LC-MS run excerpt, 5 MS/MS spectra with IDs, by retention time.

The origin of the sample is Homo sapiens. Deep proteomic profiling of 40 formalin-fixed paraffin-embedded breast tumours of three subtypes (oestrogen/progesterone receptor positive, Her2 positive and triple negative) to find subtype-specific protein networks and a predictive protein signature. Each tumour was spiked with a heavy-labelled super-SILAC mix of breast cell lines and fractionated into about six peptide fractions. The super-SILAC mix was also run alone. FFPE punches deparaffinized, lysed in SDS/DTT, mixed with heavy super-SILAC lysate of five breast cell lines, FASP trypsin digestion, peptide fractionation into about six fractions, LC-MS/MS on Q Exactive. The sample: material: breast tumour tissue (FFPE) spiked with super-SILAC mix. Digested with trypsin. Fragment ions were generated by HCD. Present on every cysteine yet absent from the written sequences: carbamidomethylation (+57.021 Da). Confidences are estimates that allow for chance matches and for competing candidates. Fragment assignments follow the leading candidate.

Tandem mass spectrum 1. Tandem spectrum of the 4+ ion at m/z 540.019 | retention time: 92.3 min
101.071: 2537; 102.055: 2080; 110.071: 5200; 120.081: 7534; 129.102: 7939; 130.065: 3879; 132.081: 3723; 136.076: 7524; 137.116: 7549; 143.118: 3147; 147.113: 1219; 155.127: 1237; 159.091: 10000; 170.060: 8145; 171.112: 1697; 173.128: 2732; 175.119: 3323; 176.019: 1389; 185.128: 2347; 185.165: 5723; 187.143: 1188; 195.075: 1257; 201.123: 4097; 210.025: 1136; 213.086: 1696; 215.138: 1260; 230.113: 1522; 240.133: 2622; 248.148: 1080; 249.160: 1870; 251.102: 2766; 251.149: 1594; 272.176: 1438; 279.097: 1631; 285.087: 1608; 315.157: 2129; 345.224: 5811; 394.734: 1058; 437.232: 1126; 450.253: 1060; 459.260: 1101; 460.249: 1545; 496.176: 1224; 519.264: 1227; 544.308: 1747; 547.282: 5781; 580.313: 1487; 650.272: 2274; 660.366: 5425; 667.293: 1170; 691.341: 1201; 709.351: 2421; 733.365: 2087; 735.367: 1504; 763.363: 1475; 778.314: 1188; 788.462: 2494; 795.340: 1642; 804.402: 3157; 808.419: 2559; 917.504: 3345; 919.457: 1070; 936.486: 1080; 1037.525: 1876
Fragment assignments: 175.119 = y1, 345.224 = y3, 460.249 = y4, 547.282 = y5, 660.366 = y6, 788.462 = y7, 394.734 = y7²⁺, 917.504 = y8, 459.260 = y8²⁺, 544.308 = y10²⁺, 437.232 = b3, 795.340 = b6, 450.253 = y8-H2O²⁺, 778.314 = b6-NH3, 272.176 = a2, 496.176 = int(HNED), 101.071 = imm(Q), 102.055 = imm(E), 110.071 = imm(H), 159.091 = imm(W)
Shortlist:
1. WLHNEDQM[Oxidation]AVEKLSDGIR, probability 0.99
Formula: C92H145N27O31S

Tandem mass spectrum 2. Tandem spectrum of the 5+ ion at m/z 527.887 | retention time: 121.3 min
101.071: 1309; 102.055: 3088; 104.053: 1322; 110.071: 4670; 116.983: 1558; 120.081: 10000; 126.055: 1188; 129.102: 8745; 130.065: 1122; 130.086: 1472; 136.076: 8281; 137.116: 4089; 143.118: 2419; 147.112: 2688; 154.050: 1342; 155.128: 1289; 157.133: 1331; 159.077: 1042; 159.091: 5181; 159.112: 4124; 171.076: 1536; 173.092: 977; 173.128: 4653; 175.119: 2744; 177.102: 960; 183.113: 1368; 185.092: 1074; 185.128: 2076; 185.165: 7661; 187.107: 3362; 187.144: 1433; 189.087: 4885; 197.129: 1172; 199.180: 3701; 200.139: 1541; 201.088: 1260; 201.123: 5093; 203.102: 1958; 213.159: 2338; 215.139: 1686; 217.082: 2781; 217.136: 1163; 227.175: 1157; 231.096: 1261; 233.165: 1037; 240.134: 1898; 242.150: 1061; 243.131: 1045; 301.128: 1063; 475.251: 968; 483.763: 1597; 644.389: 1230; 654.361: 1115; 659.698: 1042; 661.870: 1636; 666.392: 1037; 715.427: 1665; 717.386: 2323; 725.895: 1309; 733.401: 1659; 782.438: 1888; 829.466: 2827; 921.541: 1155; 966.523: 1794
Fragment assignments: 175.119 = y1, 644.389 = y6, 715.427 = y7, 829.466 = y8, 966.523 = y9, 483.763 = y9²⁺, 661.870 = y12²⁺, 725.895 = y13²⁺, 782.438 = y14²⁺, 659.698 = y17³⁺, 213.159 = b2, 475.251 = y9-NH3²⁺, 717.386 = y13-NH3²⁺, 185.165 = a2, 101.071 = imm(Q), 102.055 = imm(E), 110.071 = imm(H), 159.091 = imm(W)
Shortlist:
1. LVSETEWNLLQKEVHNAGNKLGR, probability 0.90
Formula: C115H187N35O36

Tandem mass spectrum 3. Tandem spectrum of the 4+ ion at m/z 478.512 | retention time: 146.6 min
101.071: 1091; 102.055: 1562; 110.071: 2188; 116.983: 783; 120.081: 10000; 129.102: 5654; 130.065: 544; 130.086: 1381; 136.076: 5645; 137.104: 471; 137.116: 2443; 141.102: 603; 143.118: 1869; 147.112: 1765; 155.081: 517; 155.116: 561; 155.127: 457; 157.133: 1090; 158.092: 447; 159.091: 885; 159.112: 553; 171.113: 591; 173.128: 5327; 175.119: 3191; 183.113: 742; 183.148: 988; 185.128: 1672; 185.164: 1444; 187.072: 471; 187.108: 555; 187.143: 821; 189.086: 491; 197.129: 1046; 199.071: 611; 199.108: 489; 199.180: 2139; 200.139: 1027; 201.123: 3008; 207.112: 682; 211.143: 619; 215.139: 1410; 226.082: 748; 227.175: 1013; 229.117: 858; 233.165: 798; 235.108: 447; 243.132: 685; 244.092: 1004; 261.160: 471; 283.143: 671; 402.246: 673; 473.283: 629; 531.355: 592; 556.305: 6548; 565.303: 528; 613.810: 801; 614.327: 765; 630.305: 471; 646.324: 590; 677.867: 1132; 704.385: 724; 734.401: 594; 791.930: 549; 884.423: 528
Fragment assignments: 175.119 = y1, 556.305 = y8²⁺, 677.867 = y10²⁺, 734.401 = y11²⁺, 201.123 = b2, 158.092 = y1-NH3, 183.113 = b2-H2O, 173.128 = a2, 102.055 = imm(E), 120.081 = imm(F)
Shortlist:
1. TVENIKDPLFRFFER, probability 0.90
Formula: C89H135N23O24

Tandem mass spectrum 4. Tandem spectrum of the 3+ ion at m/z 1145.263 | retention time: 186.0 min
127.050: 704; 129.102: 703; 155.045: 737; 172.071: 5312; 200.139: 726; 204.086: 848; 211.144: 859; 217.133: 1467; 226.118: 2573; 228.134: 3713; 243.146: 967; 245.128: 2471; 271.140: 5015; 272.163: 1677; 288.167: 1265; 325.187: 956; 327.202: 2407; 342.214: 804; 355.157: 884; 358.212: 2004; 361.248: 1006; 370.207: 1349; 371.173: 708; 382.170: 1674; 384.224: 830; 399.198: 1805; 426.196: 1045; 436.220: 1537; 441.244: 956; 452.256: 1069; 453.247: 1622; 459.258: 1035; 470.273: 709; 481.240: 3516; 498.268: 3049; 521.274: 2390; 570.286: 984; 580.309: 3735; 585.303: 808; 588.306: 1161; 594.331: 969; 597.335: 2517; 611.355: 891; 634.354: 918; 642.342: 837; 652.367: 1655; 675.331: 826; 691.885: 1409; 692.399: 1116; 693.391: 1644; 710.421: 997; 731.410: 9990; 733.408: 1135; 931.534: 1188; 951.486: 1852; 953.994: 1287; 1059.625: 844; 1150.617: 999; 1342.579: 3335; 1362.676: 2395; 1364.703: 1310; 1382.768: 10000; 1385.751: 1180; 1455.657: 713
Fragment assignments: 361.248 = y3, 521.274 = y4, 634.354 = y5, 731.410 = y6, 931.534 = y8, 1059.625 = y9, 1382.768 = y12, 691.885 = y12²⁺, 1362.676 = y24²⁺, 172.071 = b2, 271.140 = b3, 399.198 = b4, 498.268 = b5, 597.335 = b6, 710.421 = b7, 129.102 = y1-H2O, 155.045 = b2-NH3, 382.170 = b4-NH3, 481.240 = b5-NH3, 580.309 = b6-NH3, 692.399 = b7-H2O, 693.391 = b7-NH3, 243.146 = a3, 470.273 = a5, 200.139 = int(VQ-CO), 211.144 = int(IP), 217.133 = int(PF-CO), 228.134 = int(VQ), 245.128 = int(PF), 327.202 = int(VQV), 358.212 = int(IPF), 371.173 = int(PIC), 441.244 = int(NVQV), 459.258 = int(PFLT), 585.303 = int(PICTL), 588.306 = int(PFLTE), 652.367 = int(PPEKSI), 675.331 = int(PFLTES)
Shortlist:
1. GNVQVVIPFLTESYSSSQDPPEKSIPICTLK, probability 0.90
Formula: C153H245N37O50S

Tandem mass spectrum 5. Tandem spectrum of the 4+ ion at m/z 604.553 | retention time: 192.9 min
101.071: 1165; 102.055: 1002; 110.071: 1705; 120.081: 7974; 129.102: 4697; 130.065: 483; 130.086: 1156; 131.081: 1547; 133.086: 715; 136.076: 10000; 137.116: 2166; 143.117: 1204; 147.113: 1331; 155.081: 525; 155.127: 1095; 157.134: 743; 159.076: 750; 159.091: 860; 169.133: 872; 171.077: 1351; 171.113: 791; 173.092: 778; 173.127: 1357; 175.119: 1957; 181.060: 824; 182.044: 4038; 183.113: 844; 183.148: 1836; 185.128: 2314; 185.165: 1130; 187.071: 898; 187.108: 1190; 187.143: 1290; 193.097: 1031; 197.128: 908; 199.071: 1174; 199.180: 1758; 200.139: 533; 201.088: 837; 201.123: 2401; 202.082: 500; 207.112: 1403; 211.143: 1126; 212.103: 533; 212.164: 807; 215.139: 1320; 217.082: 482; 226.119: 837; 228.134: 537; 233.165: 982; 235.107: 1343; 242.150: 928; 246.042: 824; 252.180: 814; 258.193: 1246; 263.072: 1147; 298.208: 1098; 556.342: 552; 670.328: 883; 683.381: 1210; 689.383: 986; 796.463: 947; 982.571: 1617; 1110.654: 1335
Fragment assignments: 147.113 = y1, 683.381 = y6, 796.463 = y7, 982.571 = y9, 1110.654 = y10, 263.072 = b2, 129.102 = y1-H2O, 130.086 = y1-NH3, 199.071 = b2-CH4SO, 101.071 = imm(Q), 110.071 = imm(H), 120.081 = imm(F), 136.076 = imm(Y)
Shortlist:
1. DM[Oxidation]GGYSTTTDFIKSVIGHLQTK, probability 0.90
Formula: C105H167N27O36S